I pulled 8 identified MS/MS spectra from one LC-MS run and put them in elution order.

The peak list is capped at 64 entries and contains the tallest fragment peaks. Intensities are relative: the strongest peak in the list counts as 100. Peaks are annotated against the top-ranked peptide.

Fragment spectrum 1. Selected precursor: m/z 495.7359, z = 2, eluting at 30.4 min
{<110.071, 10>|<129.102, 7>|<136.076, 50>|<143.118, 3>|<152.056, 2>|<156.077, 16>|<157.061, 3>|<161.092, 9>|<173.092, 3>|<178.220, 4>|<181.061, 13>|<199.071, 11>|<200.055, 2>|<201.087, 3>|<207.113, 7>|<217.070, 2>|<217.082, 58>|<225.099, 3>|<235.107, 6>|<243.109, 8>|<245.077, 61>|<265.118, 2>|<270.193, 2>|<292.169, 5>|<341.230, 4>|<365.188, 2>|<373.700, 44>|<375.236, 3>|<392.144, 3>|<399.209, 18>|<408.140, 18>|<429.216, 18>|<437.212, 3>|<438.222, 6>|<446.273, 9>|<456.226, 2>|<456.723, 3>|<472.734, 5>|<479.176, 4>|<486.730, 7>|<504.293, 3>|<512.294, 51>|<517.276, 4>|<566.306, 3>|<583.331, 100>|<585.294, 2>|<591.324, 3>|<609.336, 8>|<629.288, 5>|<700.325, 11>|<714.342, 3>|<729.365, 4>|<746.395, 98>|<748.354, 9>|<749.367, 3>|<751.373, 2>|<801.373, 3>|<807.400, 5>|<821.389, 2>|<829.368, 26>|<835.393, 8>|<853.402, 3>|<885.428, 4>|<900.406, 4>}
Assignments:
156.077 y1 +H
243.109 y2 +S
399.209 y3 +R
512.294 y4 +L
583.331 y5 +A
292.169 y5 2+
746.395 y6 +Y
373.700 y6 2+
438.222 y7 2+ +E
245.077 b2 +DE
408.140 b3 +Y
479.176 b4 +A
835.393 b7 +LRS
225.099 y2-H2O
566.306 y5-NH3
729.365 y6-NH3
365.188 y6-NH3 2+
429.216 y7-H2O 2+
217.082 a2
807.400 a7
486.730 precursor-H2O 2+
207.113 int. YA-CO
235.107 int. YA
270.193 int. LR
341.230 int. ALR
504.293 int. YALR
110.071 immonium H
136.076 immonium Y
Top hit: DEYALRSH (99%)
PTMs: none
Chemical formula: C42H63N13O15
Source protein: Trifunctional enzyme subunit beta, mitochondrial (HADHB, P55084)

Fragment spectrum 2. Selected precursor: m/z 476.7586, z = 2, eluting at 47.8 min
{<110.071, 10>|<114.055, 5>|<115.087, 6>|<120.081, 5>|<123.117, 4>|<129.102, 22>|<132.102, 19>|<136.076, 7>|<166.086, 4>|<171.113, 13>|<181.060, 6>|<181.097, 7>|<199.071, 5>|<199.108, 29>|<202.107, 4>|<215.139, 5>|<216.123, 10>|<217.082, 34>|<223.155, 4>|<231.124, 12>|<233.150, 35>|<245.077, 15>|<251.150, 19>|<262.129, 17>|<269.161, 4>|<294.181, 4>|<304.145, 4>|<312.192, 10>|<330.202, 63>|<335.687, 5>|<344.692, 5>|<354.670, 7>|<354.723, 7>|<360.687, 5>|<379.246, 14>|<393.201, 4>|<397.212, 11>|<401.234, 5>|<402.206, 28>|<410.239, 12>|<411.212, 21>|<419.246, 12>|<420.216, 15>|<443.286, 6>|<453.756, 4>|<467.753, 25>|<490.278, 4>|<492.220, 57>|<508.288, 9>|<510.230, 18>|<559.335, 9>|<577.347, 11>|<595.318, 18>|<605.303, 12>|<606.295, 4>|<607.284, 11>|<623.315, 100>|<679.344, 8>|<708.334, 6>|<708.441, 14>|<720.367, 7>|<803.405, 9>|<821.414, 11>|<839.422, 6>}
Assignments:
132.102 y1 +L
233.150 y2 +T
330.202 y3 +P
443.286 y4 +L
708.441 y6 +KH
354.723 y6 2+
419.246 y7 2+ +E
245.077 b2 +DE
510.230 b4 +KH
623.315 b5 +L
720.367 b6 +P
360.687 b6 2+
821.414 b7 +T
411.212 b7 2+
215.139 y2-H2O
312.192 y3-H2O
410.239 y7-H2O 2+
492.220 b4-H2O
605.303 b5-H2O
606.295 b5-NH3
803.405 b7-H2O
402.206 b7-H2O 2+
217.082 a2
595.318 a5
467.753 precursor-H2O 2+
171.113 int. PT-CO
181.097 int. PT-H2O
199.108 int. PT
223.155 int. HL-CO
251.150 int. HL
379.246 int. KHL
508.288 int. EKHL
110.071 immonium H
Top hit: DEKHLPTL (99%)
PTMs: none
Chemical formula: C42H69N11O14
Source protein: Carbamoyl-phosphate synthase [ammonia], mitochondrial (CPS1, P31327)

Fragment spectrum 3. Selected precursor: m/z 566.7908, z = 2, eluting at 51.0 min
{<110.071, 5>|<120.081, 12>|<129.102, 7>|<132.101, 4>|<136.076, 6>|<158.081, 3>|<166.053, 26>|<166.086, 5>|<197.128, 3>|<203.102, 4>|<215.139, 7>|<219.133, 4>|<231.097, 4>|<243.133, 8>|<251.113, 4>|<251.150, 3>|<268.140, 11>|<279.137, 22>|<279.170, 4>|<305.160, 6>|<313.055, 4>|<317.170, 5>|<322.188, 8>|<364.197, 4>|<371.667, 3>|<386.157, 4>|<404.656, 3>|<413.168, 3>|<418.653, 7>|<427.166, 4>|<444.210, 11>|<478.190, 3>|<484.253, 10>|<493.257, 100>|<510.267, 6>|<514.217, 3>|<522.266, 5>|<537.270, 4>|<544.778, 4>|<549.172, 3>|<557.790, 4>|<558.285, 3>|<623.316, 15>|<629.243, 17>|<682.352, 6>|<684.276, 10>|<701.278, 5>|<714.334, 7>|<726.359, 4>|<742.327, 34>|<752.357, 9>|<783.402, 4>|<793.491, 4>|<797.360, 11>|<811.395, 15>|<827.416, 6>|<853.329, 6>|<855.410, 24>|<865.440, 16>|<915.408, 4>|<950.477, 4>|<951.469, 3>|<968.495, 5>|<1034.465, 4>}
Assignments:
166.086 y1 +F
322.188 y2 +R
522.266 y4 +AE
623.316 y5 +T
752.357 y6 +E
865.440 y7 +L
268.140 b2 +(pyro)-QR
510.267 b4 +LE
682.352 b6 +TA
811.395 b7 +E
484.253 b8 2+ +R
305.160 y2-NH3
251.113 b2-NH3
364.197 b3-NH3
950.477 b8-NH3
783.402 a7
557.790 precursor-H2O 2+
120.081 immonium F
Top hit: (pyro)-QRLETAERF (99%)
PTMs: cyclisation to pyroglutamate on the N-terminus
Chemical formula: C49H77N15O16
Source protein: Mediator of RNA polymerase II transcription subunit 7 (MED7, O43513)

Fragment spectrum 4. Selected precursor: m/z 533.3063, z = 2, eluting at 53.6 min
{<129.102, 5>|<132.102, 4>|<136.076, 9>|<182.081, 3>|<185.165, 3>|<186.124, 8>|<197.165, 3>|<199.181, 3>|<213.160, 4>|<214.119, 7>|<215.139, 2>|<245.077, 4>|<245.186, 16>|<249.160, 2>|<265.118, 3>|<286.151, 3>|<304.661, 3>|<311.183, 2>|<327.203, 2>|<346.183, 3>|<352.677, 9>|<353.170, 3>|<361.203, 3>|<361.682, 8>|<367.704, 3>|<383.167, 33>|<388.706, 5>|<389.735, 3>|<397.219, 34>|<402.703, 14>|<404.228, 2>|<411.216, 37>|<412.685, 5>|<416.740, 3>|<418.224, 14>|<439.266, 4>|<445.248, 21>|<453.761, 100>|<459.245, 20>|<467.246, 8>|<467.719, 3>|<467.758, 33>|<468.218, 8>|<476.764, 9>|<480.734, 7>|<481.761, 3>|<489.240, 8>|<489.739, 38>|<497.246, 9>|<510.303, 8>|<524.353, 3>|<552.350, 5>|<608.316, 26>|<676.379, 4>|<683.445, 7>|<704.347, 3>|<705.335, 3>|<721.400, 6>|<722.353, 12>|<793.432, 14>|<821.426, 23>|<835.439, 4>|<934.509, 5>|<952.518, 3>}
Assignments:
132.102 y1 +I
245.186 y2 +L
683.445 y6
383.167 b3 +(pyro)-QRD
608.316 b5 +PK
304.661 b5 2+
722.353 b6 +N
361.682 b6 2+
821.426 b7 +V
411.216 b7 2+
934.509 b8 +L
467.758 b8 2+
704.347 b6-H2O
705.335 b6-NH3
352.677 b6-H2O 2+
353.170 b6-NH3 2+
402.703 b7-NH3 2+
459.245 b8-NH3 2+
793.432 a7
327.203 int. NVL
439.266 int. PKNV
552.350 int. PKNVL
Top hit: (pyro)-QRDPKNVLI (98%)
PTMs: cyclisation to pyroglutamate on the N-terminus
Chemical formula: C47H80N14O14
Source protein: GPI-anchor transamidase (PIGK, Q92643)

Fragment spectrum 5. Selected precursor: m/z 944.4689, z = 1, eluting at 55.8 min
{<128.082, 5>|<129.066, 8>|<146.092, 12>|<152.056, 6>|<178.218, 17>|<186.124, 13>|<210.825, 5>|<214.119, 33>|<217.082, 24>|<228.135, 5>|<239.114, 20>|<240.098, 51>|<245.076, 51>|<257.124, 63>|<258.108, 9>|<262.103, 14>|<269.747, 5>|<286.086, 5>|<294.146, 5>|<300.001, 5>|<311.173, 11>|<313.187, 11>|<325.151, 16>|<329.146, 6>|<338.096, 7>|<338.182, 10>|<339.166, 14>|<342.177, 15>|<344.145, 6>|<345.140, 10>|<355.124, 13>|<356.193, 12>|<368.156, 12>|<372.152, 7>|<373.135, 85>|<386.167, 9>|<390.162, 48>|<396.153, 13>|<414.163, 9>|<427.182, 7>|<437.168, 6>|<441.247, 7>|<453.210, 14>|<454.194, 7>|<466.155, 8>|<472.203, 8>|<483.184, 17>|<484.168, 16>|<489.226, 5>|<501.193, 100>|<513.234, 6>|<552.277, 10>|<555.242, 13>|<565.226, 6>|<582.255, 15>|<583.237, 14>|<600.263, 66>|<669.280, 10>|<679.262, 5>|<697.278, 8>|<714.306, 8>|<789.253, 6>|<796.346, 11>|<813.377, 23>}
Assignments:
245.076 b2 +DE
373.135 b3 +Q
501.193 b4 +Q
600.263 b5 +V
714.306 b6 +N
813.377 b7 +V
483.184 b4-H2O
484.168 b4-NH3
582.255 b5-H2O
583.237 b5-NH3
697.278 b6-NH3
796.346 b7-NH3
217.082 a2
345.140 a3
186.124 int. VN-CO
214.119 int. VN
228.135 int. QV
240.098 int. EQ-H2O
257.124 int. QQ
258.108 int. EQ
313.187 int. VNV
342.177 int. QVN
356.193 int. QQV
368.156 int. EQQ-H2O
386.167 int. EQQ
441.247 int. QVNV
Top hit: DEQQVNVL (99%)
PTMs: none
Chemical formula: C39H65N11O16
Source protein: DNA-binding protein inhibitor ID-1 (ID1, P41134)

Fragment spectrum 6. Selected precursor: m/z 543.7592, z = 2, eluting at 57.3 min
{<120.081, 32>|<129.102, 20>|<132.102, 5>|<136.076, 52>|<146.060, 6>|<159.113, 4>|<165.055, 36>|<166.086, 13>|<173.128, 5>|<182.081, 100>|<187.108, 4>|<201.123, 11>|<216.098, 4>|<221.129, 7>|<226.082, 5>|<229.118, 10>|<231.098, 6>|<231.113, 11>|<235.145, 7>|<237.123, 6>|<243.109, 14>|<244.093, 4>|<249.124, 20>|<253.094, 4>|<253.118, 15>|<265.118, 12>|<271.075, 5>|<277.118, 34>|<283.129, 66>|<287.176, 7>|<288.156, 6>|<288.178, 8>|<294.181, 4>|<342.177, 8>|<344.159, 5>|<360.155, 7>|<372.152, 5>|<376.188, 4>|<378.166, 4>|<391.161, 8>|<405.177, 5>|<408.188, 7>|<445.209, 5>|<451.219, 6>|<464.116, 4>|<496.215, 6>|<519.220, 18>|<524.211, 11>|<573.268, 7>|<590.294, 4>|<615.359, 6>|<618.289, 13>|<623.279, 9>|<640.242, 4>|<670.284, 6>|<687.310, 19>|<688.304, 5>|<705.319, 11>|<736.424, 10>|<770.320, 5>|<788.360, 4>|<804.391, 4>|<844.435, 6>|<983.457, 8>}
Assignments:
182.081 y1 +Y
283.129 y2 +T
277.118 b2 +FE
391.161 b3 +N
519.220 b4 +Q
618.289 b5 +V
705.319 b6 +S
804.391 b7 +V
265.118 y2-H2O
451.219 y4-H2O
687.310 b6-H2O
249.124 a2
590.294 a5
159.113 int. VS-CO
173.128 int. VT-CO
187.108 int. VS
201.123 int. VT
216.098 int. EN-CO
226.082 int. EN-H2O
243.109 int. NQ
244.093 int. EN
288.156 int. SVT
342.177 int. NQV
372.152 int. ENQ
120.081 immonium F
136.076 immonium Y
Top hit: FENQVSVTY (99%)
PTMs: none
Chemical formula: C49H71N11O17
Source protein: C3 and PZP-like alpha-2-macroglobulin domain-containing protein 8 (CPAMD8, Q8IZJ3)

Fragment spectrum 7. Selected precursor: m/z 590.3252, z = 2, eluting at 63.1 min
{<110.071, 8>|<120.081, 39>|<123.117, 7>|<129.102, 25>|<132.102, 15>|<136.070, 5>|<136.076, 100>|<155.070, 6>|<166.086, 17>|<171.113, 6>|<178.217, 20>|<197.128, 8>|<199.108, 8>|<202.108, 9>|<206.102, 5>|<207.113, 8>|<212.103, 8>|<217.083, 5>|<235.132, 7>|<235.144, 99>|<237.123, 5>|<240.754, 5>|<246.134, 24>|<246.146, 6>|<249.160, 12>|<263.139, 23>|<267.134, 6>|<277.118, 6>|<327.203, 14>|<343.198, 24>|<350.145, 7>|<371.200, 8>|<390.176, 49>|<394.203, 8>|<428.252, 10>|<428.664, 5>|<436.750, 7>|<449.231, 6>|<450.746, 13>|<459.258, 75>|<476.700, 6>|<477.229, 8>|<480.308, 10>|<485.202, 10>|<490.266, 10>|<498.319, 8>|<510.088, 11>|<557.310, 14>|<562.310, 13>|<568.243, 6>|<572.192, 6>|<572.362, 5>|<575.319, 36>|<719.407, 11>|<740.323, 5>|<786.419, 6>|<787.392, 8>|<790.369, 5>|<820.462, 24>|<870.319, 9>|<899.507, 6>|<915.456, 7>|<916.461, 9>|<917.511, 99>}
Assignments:
132.102 y1 +L
246.146 y2 +N
343.198 y3 +P
490.266 y4 +F
719.407 y6 +KT
820.462 y7 +T
917.511 y8 +P
459.258 y8 2+
263.139 b2 +VY
450.746 y8-NH3 2+
235.144 a2
171.113 int. PT-CO
199.108 int. PT
212.103 int. PN
327.203 int. PTK
428.252 int. PTKT
575.319 int. PTKTF
120.081 immonium F
136.076 immonium Y
Top hit: VYPTKTFPNL (99%)
PTMs: none
Chemical formula: C57H86N12O15
Source protein: Autotaxin (ENPP2, Q13822)

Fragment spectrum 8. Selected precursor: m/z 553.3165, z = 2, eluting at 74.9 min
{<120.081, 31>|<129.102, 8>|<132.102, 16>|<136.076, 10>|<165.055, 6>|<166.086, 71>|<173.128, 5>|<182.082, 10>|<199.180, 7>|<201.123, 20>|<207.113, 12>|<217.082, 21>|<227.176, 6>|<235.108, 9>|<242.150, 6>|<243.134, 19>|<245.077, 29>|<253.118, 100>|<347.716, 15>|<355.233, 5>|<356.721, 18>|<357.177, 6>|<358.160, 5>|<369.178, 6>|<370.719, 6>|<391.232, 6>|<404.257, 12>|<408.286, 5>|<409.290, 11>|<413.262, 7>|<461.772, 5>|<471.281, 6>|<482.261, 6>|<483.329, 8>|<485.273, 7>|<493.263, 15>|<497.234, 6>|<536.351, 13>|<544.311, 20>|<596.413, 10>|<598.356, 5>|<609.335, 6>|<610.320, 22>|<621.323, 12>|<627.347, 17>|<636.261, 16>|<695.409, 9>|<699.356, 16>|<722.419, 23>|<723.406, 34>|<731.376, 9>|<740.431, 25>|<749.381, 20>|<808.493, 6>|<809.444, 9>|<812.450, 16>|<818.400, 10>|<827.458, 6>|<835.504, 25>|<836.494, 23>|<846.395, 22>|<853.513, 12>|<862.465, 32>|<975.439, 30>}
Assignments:
166.086 y1 +F
253.118 y2 +S
627.347 b5
740.431 b6 +L
370.719 b6 2+
853.513 b7 +L
235.108 y2-H2O
369.178 b3-NH3
497.234 b4-NH3
609.335 b5-H2O
610.320 b5-NH3
722.419 b6-H2O
723.406 b6-NH3
835.504 b7-H2O
836.494 b7-NH3
461.772 b8-H2O 2+
544.311 precursor-H2O 2+
173.128 int. LS-CO
199.180 int. LL-CO
201.123 int. LS
227.176 int. LL
242.150 int. QL
355.233 int. QLL
483.329 int. KQLL
120.081 immonium F
Top hit: QEKQLLLSF (99%)
PTMs: none
Chemical formula: C51H84N12O15
Source protein: Eukaryotic translation initiation factor 4 gamma 2 (EIF4G2, P78344)

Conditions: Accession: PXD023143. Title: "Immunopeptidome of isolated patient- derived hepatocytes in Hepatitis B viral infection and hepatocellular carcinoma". Derived from Homo sapiens. Conditions of this sample: extract: HLA-I bound peptides (immunoprecipitation). The workflow contained no protease digestion step. Run on Orbitrap Fusion Lumos, fragmented with HCD.